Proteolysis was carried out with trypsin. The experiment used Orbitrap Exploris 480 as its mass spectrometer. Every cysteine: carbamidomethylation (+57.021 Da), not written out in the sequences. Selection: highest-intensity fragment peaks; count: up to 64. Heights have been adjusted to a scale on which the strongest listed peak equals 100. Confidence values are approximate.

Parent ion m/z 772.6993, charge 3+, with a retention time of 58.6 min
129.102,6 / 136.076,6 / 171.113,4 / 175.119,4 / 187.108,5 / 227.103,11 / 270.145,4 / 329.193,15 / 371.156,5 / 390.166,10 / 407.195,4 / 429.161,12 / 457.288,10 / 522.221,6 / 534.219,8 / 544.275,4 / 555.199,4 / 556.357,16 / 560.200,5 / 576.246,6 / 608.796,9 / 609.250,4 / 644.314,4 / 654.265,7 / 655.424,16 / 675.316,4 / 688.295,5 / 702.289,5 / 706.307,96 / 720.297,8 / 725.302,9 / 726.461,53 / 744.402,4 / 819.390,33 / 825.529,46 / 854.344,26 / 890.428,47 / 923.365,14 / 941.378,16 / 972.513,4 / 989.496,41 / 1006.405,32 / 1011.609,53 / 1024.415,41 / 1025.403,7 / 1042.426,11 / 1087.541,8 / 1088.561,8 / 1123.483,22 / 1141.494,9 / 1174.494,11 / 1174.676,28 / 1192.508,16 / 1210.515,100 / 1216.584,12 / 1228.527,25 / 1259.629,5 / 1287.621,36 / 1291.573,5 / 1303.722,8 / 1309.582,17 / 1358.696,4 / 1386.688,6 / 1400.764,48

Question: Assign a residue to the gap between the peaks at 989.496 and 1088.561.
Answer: Measured gap 99.065 versus residue mass 99.068: a match to valine (V).

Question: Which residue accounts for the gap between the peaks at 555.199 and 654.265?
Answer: Measured gap 99.066 versus residue mass 99.068: a match to valine (V).

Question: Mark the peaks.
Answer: y3 407.195 | y4 522.221 | y5 609.250 | y6 706.307 | y7 819.390 | y8 890.428 | y9 989.496 | y10 1088.561 | b5 555.199 | b6 654.265 | b7 725.302 | b8 854.344 | b9 941.378 | b10 1042.426 | b11 1141.494 | b12 1228.527 | y1-H2O 129.102 | y3-NH3 390.166 | y6-H2O 688.295 | y13-NH3 1358.696 | b9-H2O 923.365 | b10-H2O 1024.415 | b11-H2O 1123.483 | b12-H2O 1210.515 | b13-H2O 1309.582 | internal-VA 171.113 | internal-VS 187.108 | internal-PSDE 429.161 | internal-PSDEM 560.200

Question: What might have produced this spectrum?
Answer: {"CAADHVAESTVSVVALPSDEMK": "99%"}
Probable co-eluting peptide: GSPEYWVAVVKPGR [z=2] - y1 175.119 | y3 329.193 | b4 371.156 | y4 457.288 | b5 534.219 | y5 556.357 | y6 655.424 | b6 720.297 | y7 726.461 | y8 825.529 | y9 1011.609 | y10 1174.676 | y12 1400.764